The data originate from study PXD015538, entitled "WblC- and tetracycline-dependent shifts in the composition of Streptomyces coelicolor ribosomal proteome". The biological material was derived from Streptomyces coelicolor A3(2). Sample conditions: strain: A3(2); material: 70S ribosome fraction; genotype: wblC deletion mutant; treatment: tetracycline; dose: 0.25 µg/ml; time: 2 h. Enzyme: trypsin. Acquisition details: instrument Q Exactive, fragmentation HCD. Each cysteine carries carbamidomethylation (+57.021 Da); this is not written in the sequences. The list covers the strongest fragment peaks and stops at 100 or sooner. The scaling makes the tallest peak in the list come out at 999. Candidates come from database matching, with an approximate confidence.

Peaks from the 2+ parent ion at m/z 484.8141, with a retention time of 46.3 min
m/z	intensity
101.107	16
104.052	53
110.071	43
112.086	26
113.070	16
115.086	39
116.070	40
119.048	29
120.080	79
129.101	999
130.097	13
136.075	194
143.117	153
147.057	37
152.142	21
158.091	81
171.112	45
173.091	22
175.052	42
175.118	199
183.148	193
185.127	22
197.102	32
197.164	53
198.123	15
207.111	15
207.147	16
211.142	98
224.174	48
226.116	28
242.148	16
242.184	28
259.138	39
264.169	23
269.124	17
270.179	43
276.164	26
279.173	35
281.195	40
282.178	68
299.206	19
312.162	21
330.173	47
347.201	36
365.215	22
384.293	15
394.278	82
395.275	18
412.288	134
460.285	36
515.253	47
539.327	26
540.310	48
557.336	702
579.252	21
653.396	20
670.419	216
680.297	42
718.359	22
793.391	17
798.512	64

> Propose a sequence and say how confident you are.
GLKLPIATR (prob. 0.99)

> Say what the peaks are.
immonium K at 101.107, immonium R-17 at 112.086, a2 at 143.117, y1-17 at 158.091, b2 at 171.112, internal-AT at 173.091, y1 at 175.118, internal-LP-28 at 183.148, internal-IA at 185.127, internal-LP at 211.142, internal-LK at 242.184, y2-17 at 259.138, y2 at 276.164, y5^2 at 279.173, b3-18 at 281.195, b3-17 at 282.178, b3 at 299.206, y3-17 at 330.173, y3 at 347.201, a4 at 384.293, b4-18 at 394.278, b4 at 412.288, y4 at 460.285, y5-18 at 539.327, y5-17 at 540.310, y5 at 557.336, y6-17 at 653.396, y6 at 670.419, y7 at 798.512